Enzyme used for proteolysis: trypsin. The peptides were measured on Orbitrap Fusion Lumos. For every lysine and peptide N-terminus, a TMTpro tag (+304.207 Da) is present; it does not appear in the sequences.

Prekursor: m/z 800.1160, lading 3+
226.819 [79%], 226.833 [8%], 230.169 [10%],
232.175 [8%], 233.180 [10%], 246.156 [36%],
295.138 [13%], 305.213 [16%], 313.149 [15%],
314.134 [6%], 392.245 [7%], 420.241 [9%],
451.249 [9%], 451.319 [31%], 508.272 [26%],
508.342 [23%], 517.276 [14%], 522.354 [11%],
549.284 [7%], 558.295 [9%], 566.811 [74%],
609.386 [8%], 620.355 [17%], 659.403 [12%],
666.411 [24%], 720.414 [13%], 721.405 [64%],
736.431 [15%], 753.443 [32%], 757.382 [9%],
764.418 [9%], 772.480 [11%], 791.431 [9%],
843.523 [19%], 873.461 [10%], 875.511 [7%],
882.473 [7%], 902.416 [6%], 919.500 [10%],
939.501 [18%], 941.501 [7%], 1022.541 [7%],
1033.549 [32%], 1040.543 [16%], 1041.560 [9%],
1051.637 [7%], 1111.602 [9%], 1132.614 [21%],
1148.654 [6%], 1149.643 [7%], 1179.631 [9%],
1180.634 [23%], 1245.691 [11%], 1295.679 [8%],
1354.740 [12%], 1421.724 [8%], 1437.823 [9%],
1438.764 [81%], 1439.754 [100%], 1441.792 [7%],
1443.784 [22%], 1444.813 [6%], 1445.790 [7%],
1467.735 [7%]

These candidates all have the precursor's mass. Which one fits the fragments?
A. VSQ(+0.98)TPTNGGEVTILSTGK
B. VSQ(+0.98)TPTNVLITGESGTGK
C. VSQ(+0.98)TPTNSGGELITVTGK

B, which is VSQ(+0.98)TPTNVLITGESGTGK.

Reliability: strong, 95%
Fragment assignments: 451.319 (y1) | 508.342 (y2) | 609.386 (y3) | 666.411 (y4) | 753.443 (y5) | 882.473 (y6) | 939.501 (y7) | 1040.543 (y8) | 620.355 (b3) | 721.405 (b4) | 919.500 (b6) | 1033.549 (b7) | 1132.614 (b8) | 1245.691 (b9) | 1022.541 (y8-H2O) | 295.138 (PTN-H2O internal) | 313.149 (PTN internal) | 305.213 (tag ion)